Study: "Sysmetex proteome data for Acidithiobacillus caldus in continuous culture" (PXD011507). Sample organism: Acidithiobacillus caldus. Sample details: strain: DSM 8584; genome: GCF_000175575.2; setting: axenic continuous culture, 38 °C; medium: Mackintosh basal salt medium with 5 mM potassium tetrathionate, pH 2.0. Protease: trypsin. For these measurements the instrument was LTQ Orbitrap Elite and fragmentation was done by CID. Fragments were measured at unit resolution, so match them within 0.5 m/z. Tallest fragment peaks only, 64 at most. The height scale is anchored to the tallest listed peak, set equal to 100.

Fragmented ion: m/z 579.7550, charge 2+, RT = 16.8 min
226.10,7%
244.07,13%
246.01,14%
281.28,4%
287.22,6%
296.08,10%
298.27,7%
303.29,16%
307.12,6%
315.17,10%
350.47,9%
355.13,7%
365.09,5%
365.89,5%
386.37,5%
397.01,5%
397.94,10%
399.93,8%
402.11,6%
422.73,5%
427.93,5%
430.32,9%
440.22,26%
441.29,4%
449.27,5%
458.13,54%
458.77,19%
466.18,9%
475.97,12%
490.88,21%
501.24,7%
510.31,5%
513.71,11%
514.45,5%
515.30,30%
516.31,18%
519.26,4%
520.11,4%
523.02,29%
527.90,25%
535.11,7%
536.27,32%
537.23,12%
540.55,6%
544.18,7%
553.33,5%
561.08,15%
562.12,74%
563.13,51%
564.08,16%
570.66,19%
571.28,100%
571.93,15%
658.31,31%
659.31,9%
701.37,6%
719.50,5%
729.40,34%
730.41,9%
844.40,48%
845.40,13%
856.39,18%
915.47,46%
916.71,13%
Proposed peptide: NEADASMHGAR (confidence 99%)
PTMs: none
Monoisotopic mass: 1157.4884 Da
Precursor error: +6.1 ppm
Matched intensity: 50%
Bonds covered: 8 of 10
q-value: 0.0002
Protein match: Chaperone protein DnaK (dnaK, A0A1E7YMD0)
Organism: Acidithiobacillus caldus
Neutral mass: 1157.495 Da
Order taken from the database: G9-R11
Labelled peaks: [(226.10, "b2-H2O"), (244.07, "b2"), (287.22, "a3"), (303.29, "y3"), (315.17, "b3"), (402.11, "a4"), (422.73, "y8 2+"), (430.32, "b4"), (440.22, "y4"), (441.29, "y4 M+1"), (458.13, "y9 2+"), (501.24, "b5"), (523.02, "y10 2+"), (553.33, "y5-H2O"), (570.66, "precursor-H2O 2+"), (571.28, "y5"), (658.31, "y6"), (659.31, "y6 M+1"), (701.37, "b7-H2O"), (729.40, "y7"), (730.41, "y7 M+1"), (844.40, "y8"), (845.40, "y8 M+1"), (856.39, "b8"), (915.47, "y9")]